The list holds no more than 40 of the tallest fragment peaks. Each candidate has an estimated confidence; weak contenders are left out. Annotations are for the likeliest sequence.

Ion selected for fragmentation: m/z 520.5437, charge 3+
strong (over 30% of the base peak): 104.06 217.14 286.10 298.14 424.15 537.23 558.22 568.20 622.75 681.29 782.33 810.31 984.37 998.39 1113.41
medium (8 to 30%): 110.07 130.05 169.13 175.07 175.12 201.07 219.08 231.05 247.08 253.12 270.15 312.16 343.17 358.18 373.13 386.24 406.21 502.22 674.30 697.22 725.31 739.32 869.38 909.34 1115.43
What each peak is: 175.07 [a2]; 175.12 [y1]; 697.22 [y3]; 810.31 [y4]; 998.39 [y6]; 1113.41 [y7]
Peptide candidates:
#1 DSIMDSTINC(gsh)R (confidence 70%)

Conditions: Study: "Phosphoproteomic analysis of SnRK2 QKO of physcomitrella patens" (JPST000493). Experimental condition: organism: Physcomitrella patens. Protein digestion was performed with trypsin. Instrument = TripleTOF 5600.